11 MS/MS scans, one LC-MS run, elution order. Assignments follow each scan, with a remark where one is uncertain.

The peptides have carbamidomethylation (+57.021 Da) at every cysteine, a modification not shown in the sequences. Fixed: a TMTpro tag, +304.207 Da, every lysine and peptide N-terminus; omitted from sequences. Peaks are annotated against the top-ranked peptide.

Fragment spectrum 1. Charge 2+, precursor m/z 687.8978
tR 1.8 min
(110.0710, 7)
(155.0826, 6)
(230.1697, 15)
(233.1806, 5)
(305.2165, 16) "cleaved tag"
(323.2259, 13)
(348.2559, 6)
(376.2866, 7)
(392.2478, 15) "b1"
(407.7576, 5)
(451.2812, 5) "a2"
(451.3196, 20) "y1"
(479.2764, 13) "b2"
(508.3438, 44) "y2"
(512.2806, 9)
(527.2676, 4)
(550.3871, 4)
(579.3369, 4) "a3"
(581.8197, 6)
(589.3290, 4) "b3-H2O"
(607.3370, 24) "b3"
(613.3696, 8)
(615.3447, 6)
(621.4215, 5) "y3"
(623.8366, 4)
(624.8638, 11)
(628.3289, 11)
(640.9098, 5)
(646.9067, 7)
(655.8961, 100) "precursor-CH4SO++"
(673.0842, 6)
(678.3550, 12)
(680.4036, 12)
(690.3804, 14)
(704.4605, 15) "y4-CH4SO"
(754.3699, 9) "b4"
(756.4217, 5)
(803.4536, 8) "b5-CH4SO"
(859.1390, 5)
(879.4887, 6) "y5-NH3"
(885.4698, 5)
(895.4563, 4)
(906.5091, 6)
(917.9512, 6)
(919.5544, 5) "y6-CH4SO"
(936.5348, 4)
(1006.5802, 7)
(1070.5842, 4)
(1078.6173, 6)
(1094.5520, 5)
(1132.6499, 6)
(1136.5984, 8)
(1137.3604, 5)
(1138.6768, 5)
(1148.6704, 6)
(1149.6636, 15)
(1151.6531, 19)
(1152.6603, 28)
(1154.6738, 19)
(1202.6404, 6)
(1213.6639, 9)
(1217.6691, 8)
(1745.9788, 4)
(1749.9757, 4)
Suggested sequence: SSQM(ox)IGK, 99%
Precursor error: -1.7 ppm

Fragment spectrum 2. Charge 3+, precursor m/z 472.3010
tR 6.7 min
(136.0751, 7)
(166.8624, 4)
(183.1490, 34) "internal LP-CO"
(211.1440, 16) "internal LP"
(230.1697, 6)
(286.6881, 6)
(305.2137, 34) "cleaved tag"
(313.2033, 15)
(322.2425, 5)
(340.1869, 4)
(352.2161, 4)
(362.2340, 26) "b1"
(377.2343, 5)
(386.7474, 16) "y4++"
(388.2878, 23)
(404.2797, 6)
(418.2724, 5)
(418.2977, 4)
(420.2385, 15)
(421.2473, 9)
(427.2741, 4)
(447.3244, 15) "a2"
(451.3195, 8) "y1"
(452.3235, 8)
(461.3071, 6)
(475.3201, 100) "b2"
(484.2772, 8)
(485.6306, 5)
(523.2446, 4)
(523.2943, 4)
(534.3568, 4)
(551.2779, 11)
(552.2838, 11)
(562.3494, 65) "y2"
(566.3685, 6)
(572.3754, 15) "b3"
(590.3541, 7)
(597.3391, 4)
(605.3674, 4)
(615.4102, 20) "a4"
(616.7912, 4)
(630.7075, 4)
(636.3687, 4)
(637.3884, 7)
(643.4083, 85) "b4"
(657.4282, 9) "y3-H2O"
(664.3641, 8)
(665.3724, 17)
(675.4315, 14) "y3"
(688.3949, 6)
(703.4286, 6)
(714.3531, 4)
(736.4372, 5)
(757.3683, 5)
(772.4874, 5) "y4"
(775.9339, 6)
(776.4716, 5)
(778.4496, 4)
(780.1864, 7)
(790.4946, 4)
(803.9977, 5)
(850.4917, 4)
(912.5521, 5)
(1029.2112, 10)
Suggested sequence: GLPAPIE(-h2o)K, 90%
Precursor error: -2.1 ppm

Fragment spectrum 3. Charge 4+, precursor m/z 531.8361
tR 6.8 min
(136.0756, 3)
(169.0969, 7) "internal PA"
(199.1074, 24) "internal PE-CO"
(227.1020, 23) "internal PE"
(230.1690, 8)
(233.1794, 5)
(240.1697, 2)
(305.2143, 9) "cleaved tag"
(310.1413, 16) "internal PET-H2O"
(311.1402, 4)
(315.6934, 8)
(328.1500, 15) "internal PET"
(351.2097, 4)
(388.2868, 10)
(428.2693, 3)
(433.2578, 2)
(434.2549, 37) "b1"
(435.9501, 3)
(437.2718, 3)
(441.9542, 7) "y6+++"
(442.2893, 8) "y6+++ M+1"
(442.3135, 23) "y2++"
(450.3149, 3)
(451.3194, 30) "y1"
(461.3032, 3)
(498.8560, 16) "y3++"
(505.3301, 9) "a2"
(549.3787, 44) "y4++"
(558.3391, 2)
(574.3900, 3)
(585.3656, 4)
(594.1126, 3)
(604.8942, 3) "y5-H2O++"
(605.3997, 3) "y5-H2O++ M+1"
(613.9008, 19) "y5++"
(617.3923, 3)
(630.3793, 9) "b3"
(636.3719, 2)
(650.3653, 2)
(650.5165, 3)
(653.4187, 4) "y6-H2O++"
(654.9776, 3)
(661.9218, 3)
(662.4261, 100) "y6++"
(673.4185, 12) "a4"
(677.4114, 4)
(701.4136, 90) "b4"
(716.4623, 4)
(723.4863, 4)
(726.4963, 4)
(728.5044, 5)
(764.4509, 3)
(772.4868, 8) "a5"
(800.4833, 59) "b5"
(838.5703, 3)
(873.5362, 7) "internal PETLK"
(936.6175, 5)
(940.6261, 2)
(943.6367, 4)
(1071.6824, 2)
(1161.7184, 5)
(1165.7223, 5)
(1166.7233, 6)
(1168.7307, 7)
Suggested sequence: EVPAVPETLKK isolated at M+1, 99%

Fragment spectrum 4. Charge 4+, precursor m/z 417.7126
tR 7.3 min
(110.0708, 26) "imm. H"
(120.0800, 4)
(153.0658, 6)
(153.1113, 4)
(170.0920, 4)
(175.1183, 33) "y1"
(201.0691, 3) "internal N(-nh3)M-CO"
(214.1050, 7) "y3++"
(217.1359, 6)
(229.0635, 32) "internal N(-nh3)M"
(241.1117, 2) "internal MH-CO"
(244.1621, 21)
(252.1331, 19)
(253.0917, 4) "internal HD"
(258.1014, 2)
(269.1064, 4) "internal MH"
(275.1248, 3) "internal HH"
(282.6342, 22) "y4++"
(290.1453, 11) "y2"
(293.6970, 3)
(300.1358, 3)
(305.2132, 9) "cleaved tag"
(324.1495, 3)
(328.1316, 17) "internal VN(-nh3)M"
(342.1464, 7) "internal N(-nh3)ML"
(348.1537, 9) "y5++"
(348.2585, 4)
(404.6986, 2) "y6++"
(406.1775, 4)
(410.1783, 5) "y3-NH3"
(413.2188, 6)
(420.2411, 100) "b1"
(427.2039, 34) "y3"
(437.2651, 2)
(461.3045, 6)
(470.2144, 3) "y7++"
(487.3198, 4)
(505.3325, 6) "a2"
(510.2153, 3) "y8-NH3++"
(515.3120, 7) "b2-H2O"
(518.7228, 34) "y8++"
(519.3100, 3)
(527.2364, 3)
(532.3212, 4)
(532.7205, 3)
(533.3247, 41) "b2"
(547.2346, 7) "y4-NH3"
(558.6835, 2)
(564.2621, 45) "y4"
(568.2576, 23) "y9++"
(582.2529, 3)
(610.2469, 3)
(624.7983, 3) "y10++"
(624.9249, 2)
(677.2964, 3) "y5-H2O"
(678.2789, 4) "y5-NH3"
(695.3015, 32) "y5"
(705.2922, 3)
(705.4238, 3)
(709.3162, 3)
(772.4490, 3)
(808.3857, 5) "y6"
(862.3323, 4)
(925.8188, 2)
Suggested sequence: DIVN(-nh3)MLMHHDR, 75%

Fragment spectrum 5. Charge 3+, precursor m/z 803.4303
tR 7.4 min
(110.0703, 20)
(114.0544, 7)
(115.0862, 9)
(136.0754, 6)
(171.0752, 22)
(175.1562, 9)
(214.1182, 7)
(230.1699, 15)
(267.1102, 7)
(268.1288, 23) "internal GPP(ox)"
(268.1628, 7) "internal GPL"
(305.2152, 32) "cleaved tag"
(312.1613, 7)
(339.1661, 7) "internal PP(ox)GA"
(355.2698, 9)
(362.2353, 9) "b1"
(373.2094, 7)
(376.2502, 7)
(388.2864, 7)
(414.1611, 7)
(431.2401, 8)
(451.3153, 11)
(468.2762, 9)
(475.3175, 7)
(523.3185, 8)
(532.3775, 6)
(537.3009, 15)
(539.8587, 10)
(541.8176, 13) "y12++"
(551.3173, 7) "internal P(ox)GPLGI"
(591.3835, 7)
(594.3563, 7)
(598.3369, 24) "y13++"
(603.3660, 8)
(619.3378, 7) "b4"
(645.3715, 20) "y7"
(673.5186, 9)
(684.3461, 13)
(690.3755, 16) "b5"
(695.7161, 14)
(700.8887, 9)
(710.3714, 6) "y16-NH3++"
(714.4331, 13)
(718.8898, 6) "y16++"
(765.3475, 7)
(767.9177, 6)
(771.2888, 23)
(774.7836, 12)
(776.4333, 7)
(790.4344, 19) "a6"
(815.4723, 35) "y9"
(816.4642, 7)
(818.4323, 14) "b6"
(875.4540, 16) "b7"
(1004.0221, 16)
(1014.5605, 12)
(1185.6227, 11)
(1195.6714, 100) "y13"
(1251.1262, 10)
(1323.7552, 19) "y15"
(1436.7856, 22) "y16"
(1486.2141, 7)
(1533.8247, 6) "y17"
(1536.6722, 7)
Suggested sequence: GSP(ox)GAQGPP(ox)GAP(ox)GPLGIAGITGAR, 25%; else GSP(ox)GAQGPP(ox)GAPGP(ox)LGIAGITGAR, 10%
Too few site-determining ions to place the modification firmly.

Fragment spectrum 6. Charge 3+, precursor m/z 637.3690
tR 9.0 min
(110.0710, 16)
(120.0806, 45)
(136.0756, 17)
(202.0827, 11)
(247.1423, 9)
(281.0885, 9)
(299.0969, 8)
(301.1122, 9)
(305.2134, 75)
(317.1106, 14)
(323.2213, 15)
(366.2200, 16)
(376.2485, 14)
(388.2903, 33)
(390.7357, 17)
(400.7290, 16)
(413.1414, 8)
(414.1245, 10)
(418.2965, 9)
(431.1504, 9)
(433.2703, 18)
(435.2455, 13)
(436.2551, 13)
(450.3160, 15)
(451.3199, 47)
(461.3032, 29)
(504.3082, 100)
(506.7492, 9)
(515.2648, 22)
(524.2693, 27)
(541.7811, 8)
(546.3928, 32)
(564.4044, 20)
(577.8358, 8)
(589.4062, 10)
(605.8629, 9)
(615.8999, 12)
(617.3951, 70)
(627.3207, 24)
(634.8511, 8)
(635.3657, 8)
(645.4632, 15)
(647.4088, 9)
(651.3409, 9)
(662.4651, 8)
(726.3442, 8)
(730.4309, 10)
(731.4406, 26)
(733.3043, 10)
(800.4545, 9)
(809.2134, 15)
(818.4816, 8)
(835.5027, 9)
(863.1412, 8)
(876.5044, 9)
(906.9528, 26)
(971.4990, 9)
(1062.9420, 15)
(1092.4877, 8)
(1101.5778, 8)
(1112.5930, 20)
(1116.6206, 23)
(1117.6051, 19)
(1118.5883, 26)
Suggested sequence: unassigned

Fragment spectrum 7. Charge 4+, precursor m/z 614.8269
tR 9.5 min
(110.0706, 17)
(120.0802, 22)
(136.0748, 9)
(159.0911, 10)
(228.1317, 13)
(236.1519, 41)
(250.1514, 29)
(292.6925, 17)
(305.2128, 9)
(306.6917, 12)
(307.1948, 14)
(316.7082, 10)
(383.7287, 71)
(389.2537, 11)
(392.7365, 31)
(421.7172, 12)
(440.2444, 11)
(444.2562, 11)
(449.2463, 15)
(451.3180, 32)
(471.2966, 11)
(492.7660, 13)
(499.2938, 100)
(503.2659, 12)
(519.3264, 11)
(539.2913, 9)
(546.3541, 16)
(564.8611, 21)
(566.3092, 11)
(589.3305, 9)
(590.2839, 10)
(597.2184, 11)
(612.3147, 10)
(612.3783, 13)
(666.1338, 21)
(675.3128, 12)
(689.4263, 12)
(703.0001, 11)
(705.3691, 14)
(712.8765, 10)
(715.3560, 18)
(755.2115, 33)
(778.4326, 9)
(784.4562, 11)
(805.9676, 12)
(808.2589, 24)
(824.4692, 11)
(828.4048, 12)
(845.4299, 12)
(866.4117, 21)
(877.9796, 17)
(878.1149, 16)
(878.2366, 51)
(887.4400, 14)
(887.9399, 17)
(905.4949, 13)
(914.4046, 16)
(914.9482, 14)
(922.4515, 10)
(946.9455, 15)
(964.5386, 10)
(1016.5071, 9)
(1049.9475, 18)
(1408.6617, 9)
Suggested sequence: unidentified

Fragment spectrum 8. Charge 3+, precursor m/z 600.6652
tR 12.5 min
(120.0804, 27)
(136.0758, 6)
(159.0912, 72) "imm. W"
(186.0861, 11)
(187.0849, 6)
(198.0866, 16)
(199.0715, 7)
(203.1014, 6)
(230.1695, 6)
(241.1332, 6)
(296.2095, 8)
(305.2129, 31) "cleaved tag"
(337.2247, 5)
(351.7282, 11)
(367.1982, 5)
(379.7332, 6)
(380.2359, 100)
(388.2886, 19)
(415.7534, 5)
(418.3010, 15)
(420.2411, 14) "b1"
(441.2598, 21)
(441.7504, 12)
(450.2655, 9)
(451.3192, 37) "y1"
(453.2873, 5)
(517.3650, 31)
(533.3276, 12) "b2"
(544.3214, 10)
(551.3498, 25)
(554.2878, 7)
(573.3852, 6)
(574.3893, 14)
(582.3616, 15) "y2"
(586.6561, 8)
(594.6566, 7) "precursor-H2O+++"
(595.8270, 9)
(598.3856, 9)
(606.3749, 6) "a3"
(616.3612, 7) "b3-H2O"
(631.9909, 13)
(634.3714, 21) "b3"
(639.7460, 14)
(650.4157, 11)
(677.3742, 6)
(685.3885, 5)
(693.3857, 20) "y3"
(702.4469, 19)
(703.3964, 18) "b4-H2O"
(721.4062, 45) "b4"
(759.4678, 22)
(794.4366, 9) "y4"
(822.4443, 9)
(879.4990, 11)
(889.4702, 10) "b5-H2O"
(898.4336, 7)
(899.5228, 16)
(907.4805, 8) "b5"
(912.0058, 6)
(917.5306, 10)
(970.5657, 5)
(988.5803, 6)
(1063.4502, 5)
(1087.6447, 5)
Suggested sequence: DLTSWVTE(-h2o)MK, 50%; else DLTSWVT(-h2o)EMK, 35%
Too few site-determining ions to place the modification firmly.

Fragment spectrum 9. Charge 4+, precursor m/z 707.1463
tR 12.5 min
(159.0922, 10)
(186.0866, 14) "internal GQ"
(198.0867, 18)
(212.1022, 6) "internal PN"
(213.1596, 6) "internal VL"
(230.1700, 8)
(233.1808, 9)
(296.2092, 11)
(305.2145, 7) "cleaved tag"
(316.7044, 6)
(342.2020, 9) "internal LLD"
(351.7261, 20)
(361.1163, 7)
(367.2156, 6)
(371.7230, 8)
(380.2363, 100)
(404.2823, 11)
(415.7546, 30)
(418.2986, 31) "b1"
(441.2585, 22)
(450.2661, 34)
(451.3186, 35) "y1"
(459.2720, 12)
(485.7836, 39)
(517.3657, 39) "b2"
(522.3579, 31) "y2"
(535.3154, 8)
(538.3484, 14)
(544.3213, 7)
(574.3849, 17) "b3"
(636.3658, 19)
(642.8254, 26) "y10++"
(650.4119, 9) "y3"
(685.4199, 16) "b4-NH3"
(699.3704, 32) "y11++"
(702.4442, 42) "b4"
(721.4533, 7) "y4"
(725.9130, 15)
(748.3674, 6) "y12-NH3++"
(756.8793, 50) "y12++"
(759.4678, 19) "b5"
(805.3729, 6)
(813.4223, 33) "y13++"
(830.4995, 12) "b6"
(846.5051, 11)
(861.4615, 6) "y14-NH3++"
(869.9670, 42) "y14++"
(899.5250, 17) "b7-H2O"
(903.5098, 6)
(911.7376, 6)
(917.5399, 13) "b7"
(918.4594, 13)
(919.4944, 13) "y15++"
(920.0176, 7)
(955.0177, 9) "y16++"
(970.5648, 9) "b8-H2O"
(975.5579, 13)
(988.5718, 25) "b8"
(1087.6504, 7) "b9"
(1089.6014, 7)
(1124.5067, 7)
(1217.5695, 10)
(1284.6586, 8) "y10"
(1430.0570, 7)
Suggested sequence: LVGQGASAVLLDLPNSGGEAQAK with a sodium ion in place of a proton (+21.982 Da); the site is not settled, 90%

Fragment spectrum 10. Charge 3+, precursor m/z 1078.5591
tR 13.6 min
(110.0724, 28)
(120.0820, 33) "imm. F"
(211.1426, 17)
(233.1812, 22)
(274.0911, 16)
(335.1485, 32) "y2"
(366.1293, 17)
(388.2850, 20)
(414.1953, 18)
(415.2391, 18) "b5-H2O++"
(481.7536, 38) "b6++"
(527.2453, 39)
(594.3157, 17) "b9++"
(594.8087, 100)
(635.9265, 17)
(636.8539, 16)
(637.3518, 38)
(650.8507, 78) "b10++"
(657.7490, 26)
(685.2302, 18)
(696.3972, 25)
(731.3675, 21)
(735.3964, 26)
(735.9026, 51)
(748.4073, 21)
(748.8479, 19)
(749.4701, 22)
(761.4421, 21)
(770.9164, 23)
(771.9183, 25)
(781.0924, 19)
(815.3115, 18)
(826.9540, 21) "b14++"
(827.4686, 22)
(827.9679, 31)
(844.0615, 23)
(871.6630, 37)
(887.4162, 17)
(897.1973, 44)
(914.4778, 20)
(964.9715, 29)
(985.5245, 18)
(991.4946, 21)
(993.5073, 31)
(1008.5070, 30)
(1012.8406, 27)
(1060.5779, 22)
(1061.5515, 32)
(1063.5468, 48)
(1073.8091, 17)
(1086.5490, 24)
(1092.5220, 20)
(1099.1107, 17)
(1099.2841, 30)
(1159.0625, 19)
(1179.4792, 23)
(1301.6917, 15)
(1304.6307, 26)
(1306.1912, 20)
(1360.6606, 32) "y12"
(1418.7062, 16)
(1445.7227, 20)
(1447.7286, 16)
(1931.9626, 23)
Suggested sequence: RMPGTDAPGIPAALAFGPQVSDTLLDCR isolated at M+3, 55%

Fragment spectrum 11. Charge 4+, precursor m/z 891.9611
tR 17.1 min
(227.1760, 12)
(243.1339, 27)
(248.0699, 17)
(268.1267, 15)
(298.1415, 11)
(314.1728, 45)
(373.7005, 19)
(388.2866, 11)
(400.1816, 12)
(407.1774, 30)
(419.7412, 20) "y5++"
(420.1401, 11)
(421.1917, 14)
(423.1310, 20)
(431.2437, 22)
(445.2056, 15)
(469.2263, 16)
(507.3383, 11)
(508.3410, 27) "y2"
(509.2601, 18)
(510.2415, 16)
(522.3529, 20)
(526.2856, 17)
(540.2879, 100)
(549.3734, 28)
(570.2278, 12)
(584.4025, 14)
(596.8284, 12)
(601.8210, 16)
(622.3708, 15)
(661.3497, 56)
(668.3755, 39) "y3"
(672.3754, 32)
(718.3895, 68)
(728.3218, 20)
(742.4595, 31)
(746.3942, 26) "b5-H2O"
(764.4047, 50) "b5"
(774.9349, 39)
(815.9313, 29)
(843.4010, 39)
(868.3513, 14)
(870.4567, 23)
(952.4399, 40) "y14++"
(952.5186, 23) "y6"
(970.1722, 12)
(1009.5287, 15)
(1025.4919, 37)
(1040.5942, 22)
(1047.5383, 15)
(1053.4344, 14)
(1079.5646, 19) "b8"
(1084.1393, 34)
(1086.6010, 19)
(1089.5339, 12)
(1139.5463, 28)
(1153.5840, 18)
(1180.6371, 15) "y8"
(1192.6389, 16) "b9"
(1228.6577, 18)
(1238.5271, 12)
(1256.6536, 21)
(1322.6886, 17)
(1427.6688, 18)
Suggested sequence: VADSSPFALELLISDDCFVLDNGLCGK isolated at M+1, 90%

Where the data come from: This sample is of Homo sapiens origin. Recorded for this sample: run type: fraction series; material: spinal cord tissue; extract: high-pH reversed-phase peptide fraction; fraction: 05. Digest: trypsin. Peptides were fragmented with HCD and the spectra were recorded on Orbitrap Astral.